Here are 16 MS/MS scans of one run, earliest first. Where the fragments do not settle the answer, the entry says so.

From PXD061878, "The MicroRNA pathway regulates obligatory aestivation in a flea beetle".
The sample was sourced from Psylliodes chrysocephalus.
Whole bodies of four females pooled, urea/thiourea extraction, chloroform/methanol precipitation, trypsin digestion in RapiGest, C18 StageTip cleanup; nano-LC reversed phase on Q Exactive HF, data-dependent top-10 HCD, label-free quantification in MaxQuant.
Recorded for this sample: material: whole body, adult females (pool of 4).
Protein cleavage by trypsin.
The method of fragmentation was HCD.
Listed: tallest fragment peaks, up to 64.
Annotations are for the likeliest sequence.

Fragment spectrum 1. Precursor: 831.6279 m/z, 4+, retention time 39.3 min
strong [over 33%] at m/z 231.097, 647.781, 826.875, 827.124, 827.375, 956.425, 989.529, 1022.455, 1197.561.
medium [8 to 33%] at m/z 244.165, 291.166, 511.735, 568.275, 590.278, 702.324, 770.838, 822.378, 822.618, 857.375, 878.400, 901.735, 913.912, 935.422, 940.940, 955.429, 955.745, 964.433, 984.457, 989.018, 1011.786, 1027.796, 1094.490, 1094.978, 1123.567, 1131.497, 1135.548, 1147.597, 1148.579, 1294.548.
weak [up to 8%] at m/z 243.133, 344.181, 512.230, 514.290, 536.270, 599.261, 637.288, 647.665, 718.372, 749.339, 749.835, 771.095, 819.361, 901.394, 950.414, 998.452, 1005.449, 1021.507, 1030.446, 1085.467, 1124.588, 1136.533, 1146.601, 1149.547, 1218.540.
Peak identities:
- 243.133: b2
- 291.166: y3
- 511.735: y10++
- 568.275: y11++
- 590.278: y6
- 702.324: y20+++
- 718.372: y7
- 826.875: p-H2O++++
- 827.124: p-NH3++++
- 827.375: p-NH3++++ 13C
- 857.375: b15++
- 878.400: y8
- 901.394: y25+++
- 901.735: y25+++ 13C
- 913.912: b16++
- 935.422: y9
- 940.940: y18++
- 955.429: b17-H2O++
- 955.745: y26+++
- 964.433: b17++
- 984.457: y19++
- 998.452: y27+++
- 1022.455: y10
- 1085.467: b19-H2O++
- 1094.490: b19++
- 1131.497: b9
- 1135.548: y11
- 1218.540: b10
- 1294.548: b23-NH3++
Possible sequences:
- ELSKYEYSMSHSDGVITMEISGC[Carbamidomethyl]KPSDSGK at M+1 (prob. 0.99)

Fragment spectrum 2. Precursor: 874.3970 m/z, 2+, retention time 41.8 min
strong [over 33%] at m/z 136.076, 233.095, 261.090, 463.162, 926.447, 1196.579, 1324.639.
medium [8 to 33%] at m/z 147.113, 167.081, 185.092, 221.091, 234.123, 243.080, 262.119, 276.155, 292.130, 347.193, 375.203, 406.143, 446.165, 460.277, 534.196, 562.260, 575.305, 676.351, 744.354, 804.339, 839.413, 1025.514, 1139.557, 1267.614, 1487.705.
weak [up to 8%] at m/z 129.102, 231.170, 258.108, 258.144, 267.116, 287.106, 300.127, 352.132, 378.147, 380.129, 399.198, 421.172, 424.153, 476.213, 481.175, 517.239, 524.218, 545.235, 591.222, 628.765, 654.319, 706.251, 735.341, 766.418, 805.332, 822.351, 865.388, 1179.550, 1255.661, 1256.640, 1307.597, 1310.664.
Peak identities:
- 129.102: y1-H2O
- 136.076: Imm-Y
- 147.113: y1
- 221.091: internal YG
- 233.095: a2
- 243.080: b2-H2O
- 258.144: y2-H2O
- 261.090: b2
- 276.155: y2
- 292.130: internal YGA
- 300.127: internal GAGN
- 347.193: y3
- 352.132: internal MYG
- 406.143: b3-H2O
- 424.153: b3
- 460.277: y4
- 463.162: b4-H2O
- 481.175: b4
- 534.196: b5-H2O
- 575.305: y5
- 591.222: b6-H2O
- 676.351: y6
- 706.251: b7-NH3
- 744.354: y14++
- 804.339: b8-H2O
- 822.351: b8
- 839.413: y7
- 865.388: p-H2O++
- 926.447: y8
- 1025.514: y9
- 1139.557: y10
- 1179.550: y11-NH3
- 1196.579: y11
- 1267.614: y12
- 1324.639: y13
- 1487.705: y14
Possible sequences:
- EMYGAGNVSYTDLAEK (prob. 0.75)

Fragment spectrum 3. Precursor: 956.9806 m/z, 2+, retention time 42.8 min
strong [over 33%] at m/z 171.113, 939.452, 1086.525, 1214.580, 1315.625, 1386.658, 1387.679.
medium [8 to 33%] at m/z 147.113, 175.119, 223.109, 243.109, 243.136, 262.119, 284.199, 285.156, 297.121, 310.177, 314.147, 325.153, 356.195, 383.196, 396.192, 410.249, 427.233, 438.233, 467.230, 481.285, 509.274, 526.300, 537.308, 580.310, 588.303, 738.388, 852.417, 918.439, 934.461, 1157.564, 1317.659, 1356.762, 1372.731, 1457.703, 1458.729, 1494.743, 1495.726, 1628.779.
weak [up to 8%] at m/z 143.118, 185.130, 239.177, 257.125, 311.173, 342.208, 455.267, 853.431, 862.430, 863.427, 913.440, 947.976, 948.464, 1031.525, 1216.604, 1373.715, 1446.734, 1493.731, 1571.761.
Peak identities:
- 143.118: a2
- 147.113: y1
- 171.113: b2
- 185.130: internal AL
- 243.109: internal GNA
- 257.125: internal NAA
- 284.199: b3
- 285.156: internal LGN
- 310.177: y2
- 314.147: internal GNAA
- 356.195: internal ALGN
- 438.233: b5-NH3
- 455.267: b5
- 509.274: b6-NH3
- 526.300: b6
- 537.308: y4
- 580.310: b7-NH3
- 738.388: y6
- 852.417: y7
- 862.430: y17-H2O++
- 939.452: y8
- 947.976: p-NH3++
- 1086.525: y9
- 1157.564: y10
- 1214.580: y11
- 1315.625: y12
- 1386.658: y13
- 1457.703: y14
- 1571.761: y15
- 1628.779: y16
Possible sequences:
- VALGNAATGAFSNSNNLYK at M+1 (prob. 0.99)

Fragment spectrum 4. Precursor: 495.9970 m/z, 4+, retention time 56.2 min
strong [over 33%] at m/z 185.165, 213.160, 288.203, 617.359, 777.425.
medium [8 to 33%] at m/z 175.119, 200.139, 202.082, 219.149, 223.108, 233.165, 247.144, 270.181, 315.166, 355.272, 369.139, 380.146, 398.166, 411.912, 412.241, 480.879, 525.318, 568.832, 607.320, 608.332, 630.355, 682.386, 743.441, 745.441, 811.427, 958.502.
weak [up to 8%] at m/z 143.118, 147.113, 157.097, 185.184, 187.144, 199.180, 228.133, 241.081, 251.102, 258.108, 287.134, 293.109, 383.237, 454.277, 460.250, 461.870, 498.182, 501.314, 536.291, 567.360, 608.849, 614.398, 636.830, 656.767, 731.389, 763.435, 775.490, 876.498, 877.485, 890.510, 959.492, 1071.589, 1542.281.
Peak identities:
- 175.119: y1
- 241.081: b2-H2O
- 369.139: b3-H2O
- 411.912: y10+++
- 498.182: b4-H2O
- 525.318: y8++
- 568.832: y9++
- 608.849: y10-NH3++
- 617.359: y10++
Possible sequences:
- EEQEC[Carbamidomethyl]APSFTFLLRPR at M+1 (prob. 0.85)

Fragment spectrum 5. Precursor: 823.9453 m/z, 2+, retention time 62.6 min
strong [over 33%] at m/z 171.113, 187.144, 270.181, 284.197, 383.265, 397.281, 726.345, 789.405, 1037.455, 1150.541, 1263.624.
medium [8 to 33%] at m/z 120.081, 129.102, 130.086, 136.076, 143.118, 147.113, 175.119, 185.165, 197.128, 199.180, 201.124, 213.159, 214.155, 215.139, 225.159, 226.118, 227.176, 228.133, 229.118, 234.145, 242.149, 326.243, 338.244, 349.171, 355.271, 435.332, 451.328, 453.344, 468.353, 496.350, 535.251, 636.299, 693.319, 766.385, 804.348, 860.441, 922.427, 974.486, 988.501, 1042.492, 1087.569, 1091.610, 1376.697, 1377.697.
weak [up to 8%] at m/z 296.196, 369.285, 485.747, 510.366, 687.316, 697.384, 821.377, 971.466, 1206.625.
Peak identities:
- 129.102: y1-H2O
- 130.086: y1-NH3
- 143.118: a2
- 147.113: y1
- 171.113: b2
- 185.165: internal VL-CO
- 199.180: internal LL-CO
- 201.124: internal ID-CO
- 213.159: internal VL
- 227.176: internal LL
- 229.118: internal ID
- 234.145: y2
- 270.181: b3
- 284.197: internal AVL
- 326.243: internal VLL
- 349.171: y3
- 355.271: a4
- 383.265: b4
- 397.281: internal AVLL
- 468.353: a5
- 496.350: b5
- 535.251: y4
- 636.299: y5
- 693.319: y6
- 804.348: y7-NH3
- 821.377: y7
- 922.427: y8
- 1037.455: y9
- 1150.541: y10
- 1263.624: y11
- 1376.697: y12
- 1377.697: y12 13C
Possible sequences:
- VAVLLIDTQGTWDSK at M+1 (prob. 0.99)

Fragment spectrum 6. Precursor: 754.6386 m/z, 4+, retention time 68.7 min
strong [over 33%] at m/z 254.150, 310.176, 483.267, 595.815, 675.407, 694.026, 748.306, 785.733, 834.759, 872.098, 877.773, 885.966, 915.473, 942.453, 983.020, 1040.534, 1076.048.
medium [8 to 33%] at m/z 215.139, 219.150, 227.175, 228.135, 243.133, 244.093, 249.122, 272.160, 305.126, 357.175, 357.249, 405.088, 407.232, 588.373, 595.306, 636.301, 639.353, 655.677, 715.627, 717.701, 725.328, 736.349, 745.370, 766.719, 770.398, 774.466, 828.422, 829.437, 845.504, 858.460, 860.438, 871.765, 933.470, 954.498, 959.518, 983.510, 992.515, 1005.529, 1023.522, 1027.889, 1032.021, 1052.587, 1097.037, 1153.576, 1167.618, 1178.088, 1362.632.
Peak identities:
- 215.139: internal LE-CO
- 227.175: internal IL
- 228.135: internal QV
- 243.133: internal LE
- 244.093: internal AN[Deamidated]G
- 254.150: b3-H2O
- 272.160: b3
- 310.176: y2
- 636.301: y5
- 655.677: y17+++
- 694.026: y18+++
- 717.701: y19+++
- 766.719: y20+++
- 785.733: y21+++
- 834.759: y22+++
- 877.773: y23+++
- 885.966: y15++
- 915.473: y24+++
- 942.453: b18-NH3++
- 954.498: y16++
- 959.518: y8
- 983.020: y17++
- 1032.021: y18-NH3++
- 1040.534: y18++
- 1076.048: y19++
- 1178.088: y21++
Possible sequences:
- ASILEFGFAN[Deamidated]GHNSNQVLRPLLPNDYK (prob. 0.85)

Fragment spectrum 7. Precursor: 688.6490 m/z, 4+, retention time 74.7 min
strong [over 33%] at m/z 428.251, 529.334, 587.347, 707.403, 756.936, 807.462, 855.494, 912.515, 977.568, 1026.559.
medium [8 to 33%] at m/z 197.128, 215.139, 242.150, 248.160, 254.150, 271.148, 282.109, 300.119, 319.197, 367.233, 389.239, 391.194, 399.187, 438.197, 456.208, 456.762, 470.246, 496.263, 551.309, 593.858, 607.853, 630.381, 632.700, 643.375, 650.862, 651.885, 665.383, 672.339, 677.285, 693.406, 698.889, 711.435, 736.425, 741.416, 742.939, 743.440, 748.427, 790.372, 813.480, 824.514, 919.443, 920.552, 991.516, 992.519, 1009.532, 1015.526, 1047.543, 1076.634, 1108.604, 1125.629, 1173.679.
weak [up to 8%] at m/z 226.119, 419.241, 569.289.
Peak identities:
- 226.119: internal PQ
- 248.160: y2
- 271.148: b2
- 319.197: y3
- 419.241: y8-H2O++
- 428.251: y8++
- 456.762: y9++
- 470.246: b4
- 529.334: y5
- 551.309: b9++
- 607.853: b10++
- 630.381: y6
- 632.700: b17+++
- 643.375: b11++
- 698.889: b12-NH3++
- 707.403: b12++
- 711.435: b6
- 741.416: b20+++
- 748.427: b13-NH3++
- 756.936: b13++
- 813.480: b14++
- 824.514: b7
- 855.494: y8
- 912.515: y9
- 920.552: b8-H2O
- 1009.532: y10-NH3
- 1026.559: y10
- 1108.604: y11-NH3
- 1125.629: y11
Possible sequences:
- NRAQKLLNYLAQVLVNGPQTPLATK at M+1 (prob. 0.99)

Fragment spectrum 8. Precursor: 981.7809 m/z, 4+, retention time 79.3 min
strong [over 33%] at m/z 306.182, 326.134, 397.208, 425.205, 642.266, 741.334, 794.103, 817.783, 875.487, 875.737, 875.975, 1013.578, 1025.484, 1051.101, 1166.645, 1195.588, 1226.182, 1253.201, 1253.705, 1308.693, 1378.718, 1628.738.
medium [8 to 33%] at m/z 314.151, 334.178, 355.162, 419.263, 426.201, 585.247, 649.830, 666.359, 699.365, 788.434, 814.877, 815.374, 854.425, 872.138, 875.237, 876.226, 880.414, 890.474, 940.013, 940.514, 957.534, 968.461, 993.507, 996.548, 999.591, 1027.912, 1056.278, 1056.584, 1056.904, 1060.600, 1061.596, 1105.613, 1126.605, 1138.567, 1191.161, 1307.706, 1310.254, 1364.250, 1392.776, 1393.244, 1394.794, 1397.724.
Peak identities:
- 334.178: internal YLG
- 355.162: internal PQE
- 426.201: internal PQEA
- 585.247: y4
- 642.266: y5
- 666.359: b7
- 741.334: y6
- 794.103: b22+++
- 817.783: b23+++
- 854.425: y7
- 872.138: b24+++
- 968.461: y8
- 1013.578: b19++
- 1025.484: y9
- 1138.567: y10
- 1195.588: y11
- 1226.182: b23++
- 1307.706: b24++
- 1308.693: y12
- 1364.250: b25++
- 1392.776: b26++
Possible sequences:
- HSTVGAIKTAIQLLNLHDLPQEAYLGIGNLVGSYC[Carbamidomethyl]R at M+2 (prob. 0.90)

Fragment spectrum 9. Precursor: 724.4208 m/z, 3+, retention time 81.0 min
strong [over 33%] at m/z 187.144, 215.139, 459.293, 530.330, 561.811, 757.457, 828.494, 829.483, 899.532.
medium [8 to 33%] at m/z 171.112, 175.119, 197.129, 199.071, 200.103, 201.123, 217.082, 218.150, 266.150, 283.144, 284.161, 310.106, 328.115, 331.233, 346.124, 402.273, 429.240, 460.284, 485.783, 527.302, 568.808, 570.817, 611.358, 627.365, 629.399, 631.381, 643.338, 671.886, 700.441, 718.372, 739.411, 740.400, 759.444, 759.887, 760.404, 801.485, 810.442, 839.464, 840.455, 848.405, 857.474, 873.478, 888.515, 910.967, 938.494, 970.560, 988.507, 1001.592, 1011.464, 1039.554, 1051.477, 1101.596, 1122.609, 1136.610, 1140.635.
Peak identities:
- 171.112: internal AV
- 187.144: a2
- 197.129: b2-H2O
- 200.103: internal AAG
- 201.123: y2-NH3
- 215.139: b2
- 218.150: y2
- 284.161: b3-H2O
- 331.233: y3
- 402.273: y4
- 459.293: y5
- 530.330: y6
- 629.399: y7
- 700.441: y8
- 740.400: b7-H2O
- 757.457: y9
- 828.494: y10
- 829.483: a8
- 839.464: b8-H2O
- 840.455: b8-NH3
- 857.474: b8
- 899.532: y11
- 970.560: b9
- 1140.635: b11-H2O
Possible sequences:
- TLSNTQLVITSLAAGAVAGALAK at M+1 (prob. 0.99)

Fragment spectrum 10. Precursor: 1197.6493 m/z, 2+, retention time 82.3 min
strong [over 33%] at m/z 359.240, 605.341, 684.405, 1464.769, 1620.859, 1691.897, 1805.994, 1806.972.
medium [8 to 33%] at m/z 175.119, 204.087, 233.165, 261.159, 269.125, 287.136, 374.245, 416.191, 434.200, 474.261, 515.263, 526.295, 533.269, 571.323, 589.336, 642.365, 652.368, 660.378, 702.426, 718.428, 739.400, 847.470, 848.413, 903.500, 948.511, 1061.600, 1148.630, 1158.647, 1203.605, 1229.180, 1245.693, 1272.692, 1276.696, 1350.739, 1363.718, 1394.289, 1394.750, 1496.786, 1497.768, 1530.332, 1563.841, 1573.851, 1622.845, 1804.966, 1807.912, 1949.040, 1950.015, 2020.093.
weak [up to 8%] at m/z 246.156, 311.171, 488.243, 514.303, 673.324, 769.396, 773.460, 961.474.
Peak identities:
- 175.119: y1
- 233.165: a2
- 246.156: y2
- 261.159: b2
- 359.240: y3
- 374.245: b3
- 474.261: y4
- 571.323: b6-H2O
- 589.336: b6
- 684.405: y6
- 702.426: b7
- 773.460: b8
- 847.470: y7
- 948.511: y8
- 1061.600: y9
- 1148.630: y10
- 1245.693: b13
- 1276.696: y11
- 1363.718: y12
- 1464.769: y13
- 1563.841: y14
- 1620.859: y15
- 1691.897: y16
- 1804.966: y17
- 1806.972: b18
- 1949.040: y19
- 2020.093: y20
Possible sequences:
- LFLAGSLAGVTSQSLTYPLDLAR at M+1 (prob. 0.90)

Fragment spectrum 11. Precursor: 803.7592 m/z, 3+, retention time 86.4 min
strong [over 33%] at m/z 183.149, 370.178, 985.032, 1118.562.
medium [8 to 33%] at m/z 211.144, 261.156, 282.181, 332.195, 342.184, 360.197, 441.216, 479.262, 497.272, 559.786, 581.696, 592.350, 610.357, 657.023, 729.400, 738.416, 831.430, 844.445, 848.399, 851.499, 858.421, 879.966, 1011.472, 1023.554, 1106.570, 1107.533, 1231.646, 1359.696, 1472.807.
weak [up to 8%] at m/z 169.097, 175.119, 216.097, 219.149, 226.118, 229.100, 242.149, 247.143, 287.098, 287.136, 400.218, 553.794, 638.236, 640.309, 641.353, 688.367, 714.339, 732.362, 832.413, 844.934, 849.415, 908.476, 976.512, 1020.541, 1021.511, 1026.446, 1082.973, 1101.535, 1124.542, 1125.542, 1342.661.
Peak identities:
- 169.097: internal AP
- 183.149: internal PI-CO
- 211.144: internal PI
- 216.097: internal SQ
- 229.100: a2
- 242.149: internal QL
- 261.156: y2
- 282.181: internal IAP
- 287.136: internal ASQ
- 332.195: y3
- 342.184: a3
- 370.178: b3
- 400.218: internal IASQ
- 441.216: b4
- 479.262: y4
- 497.272: internal PIASQ
- 559.786: y9++
- 592.350: y5
- 610.357: internal PIASQL
- 640.309: internal PYEHI
- 729.400: y6
- 844.445: y14++
- 879.966: y15++
- 976.512: y17-NH3++
- 985.032: y17++
- 1020.541: y18++
- 1021.511: y8
- 1101.535: y9-NH3
- 1118.562: y9
- 1231.646: y10
- 1342.661: y11-NH3
- 1359.696: y11
- 1472.807: y12
Possible sequences:
- C[Pyro-carbamidomethyl]IIAPIASQLQIPYEHIFANK (prob. 0.70)

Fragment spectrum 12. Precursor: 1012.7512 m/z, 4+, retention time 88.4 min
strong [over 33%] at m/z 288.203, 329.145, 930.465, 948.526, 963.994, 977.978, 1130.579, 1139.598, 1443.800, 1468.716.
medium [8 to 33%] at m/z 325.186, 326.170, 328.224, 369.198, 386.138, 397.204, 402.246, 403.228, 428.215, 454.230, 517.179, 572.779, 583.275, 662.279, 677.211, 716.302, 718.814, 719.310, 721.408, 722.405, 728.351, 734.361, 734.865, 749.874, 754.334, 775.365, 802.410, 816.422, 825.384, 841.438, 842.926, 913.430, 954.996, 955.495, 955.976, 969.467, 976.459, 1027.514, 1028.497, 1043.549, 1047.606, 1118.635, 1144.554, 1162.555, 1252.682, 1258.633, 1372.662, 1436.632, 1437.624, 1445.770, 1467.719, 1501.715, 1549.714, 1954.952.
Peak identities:
- 288.203: y2
- 325.186: internal PNL
- 328.224: b3
- 329.145: internal VND
- 403.228: y3
- 428.215: internal VNDV
- 454.230: internal PNLE
- 583.275: internal PNLEE
- 816.422: y7
- 913.430: y8-NH3
- 930.465: y8
- 969.467: y18-NH3++
- 977.978: y18++
- 1027.514: y19++
- 1043.549: y9
- 1130.579: y10
- 1258.633: y12
- 1501.715: y14
- 1954.952: y18
Possible sequences:
- LLTLSSDM[Oxidation]DSVC[Carbamidomethyl]NIVNDVVPNLEENGASINGNELDLR at M+2 (prob. 0.65)
- LLTLSSDMDSVC[Carbamidomethyl]NIVNDVVP[Oxidation]NLEENGASINGNELDLR at M+2 (prob. 0.05)
- LLTLSSDM[Oxidation]DSVC[Carbamidomethyl]N[Deamidated]IVNDVVPNLEENGASINGNELDLR at M+1 (prob. 0.05)
- LLTLSSDM[Oxidation]DSVC[Carbamidomethyl]NIVN[Deamidated]DVVPNLEENGASINGNELDLR at M+1 (prob. 0.05)

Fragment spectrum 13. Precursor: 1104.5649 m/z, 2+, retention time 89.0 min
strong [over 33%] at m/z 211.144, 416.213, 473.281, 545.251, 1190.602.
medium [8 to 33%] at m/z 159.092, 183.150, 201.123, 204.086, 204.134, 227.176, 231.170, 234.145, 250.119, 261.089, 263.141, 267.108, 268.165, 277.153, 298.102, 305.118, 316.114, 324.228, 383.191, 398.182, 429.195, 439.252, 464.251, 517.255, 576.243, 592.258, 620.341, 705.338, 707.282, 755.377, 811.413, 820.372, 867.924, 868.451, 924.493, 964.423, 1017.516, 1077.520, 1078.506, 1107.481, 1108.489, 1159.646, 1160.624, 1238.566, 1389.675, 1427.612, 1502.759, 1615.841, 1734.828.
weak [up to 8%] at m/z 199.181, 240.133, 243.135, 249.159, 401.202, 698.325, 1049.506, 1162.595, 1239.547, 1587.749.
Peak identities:
- 234.145: y2
- 298.102: b3-H2O
- 316.114: b3
- 401.202: a4
- 429.195: b4
- 464.251: y4
- 592.258: b5
- 705.338: b6
- 1159.646: y11
- 1389.675: y13
- 1502.759: y14
- 1615.841: y15
Possible sequences:
- EADIYLLDDPLSAVDIMVSK at M+1 (prob. 0.90)

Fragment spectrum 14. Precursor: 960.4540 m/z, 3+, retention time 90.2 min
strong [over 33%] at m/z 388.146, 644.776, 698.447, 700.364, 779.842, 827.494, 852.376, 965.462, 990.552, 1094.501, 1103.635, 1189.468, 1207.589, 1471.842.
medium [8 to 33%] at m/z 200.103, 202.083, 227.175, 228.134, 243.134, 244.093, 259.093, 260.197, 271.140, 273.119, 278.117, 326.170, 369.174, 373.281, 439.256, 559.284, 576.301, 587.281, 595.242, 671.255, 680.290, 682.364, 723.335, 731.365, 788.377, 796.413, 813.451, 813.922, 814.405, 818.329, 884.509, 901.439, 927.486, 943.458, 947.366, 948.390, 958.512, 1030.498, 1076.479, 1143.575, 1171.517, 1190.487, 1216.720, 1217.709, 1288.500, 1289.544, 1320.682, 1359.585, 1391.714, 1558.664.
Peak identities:
- 202.083: b3
- 244.093: internal GAD
- 260.197: y2
- 271.140: internal AQA
- 273.119: b4
- 388.146: b5
- 576.301: y5
- 671.255: b8
- 723.335: y6
- 788.377: y7-CH4SO
- 818.329: b9
- 852.376: y7
- 947.366: b10
- 965.462: y8
- 1076.479: y9-H2O
- 1094.501: y9
- 1189.468: b12
- 1207.589: y10
- 1320.682: y11
- 1359.585: b14
- 1391.714: y12
- 1558.664: b16
Possible sequences:
- SGGADPDAFENQVAQALLELEM[Oxidation]NSDLK at M+1 (prob. 0.99)

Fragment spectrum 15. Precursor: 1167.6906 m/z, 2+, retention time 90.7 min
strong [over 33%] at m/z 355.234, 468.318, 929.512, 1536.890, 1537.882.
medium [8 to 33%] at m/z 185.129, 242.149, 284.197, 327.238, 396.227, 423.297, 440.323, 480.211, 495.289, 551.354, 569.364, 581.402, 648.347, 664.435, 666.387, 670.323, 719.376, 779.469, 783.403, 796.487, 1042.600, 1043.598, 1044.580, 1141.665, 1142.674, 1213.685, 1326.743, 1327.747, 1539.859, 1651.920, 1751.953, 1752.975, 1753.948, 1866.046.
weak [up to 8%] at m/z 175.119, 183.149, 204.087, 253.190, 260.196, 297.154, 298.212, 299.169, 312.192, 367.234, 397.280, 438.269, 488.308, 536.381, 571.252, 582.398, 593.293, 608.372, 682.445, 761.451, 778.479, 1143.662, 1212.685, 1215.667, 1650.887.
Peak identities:
- 185.129: b2
- 260.196: y2
- 284.197: internal LIG
- 298.212: b3
- 299.169: internal INA
- 327.238: a4
- 355.234: b4
- 396.227: internal PINA
- 397.280: internal LIGI
- 423.297: internal VIPI
- 440.323: a5
- 468.318: b5
- 488.308: y4
- 495.289: internal PINAV
- 571.252: internal PIAC[Carbamidomethyl]E
- 581.402: b6
- 608.372: internal PINAVI
- 664.435: b7-H2O
- 670.323: internal PIAC[Carbamidomethyl]EV
- 682.445: b7
- 719.376: y6
- 778.479: b8-H2O
- 779.469: b8-NH3
- 796.487: b8
- 929.512: y8
- 1042.600: y9
- 1043.598: y9 13C
- 1141.665: y10
- 1142.674: y10 13C
- 1326.743: y12
- 1327.747: y12 13C
- 1536.890: y14
- 1537.882: y14 13C
- 1751.953: y16
Possible sequences:
- ALIGIITNPINAVIPIAC[Carbamidomethyl]EVLK at M+2 (prob. 0.70)
- ALIGIITNPIN[Deamidated]AVIPIAC[Carbamidomethyl]EVLK at M+1 (prob. 0.25)
Either deamidation, or the instrument picked a heavier isotope.

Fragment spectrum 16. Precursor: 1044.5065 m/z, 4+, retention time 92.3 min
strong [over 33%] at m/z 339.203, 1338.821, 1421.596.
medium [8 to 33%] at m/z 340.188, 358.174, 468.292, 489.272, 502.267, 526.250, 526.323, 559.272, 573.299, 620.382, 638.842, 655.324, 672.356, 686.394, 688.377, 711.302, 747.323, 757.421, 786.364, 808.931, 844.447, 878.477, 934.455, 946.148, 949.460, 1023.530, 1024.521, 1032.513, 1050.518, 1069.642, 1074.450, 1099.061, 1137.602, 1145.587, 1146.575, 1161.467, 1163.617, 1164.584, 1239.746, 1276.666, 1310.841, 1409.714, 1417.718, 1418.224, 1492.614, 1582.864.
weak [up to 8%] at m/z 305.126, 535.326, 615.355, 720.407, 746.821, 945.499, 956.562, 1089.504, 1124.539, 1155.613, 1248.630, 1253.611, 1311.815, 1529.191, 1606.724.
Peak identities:
- 559.272: b6
- 655.324: y5
- 672.356: b7
- 711.302: y12++
- 746.821: y13++
- 747.323: y13++ 13C
- 786.364: y6
- 949.460: b9
- 1032.513: b10-H2O
- 1050.518: b10
- 1074.450: y9
- 1145.587: b11-H2O
- 1146.575: b11-NH3
- 1161.467: y10
- 1163.617: b11
- 1276.666: b12
- 1421.596: y12
- 1492.614: y13
Possible sequences:
- LTDTGAINYTIIVSATASDAAP[Oxidation]LQYLAPYSGC[Carbamidomethyl]AMGEFFR at M+3 (prob. 0.90)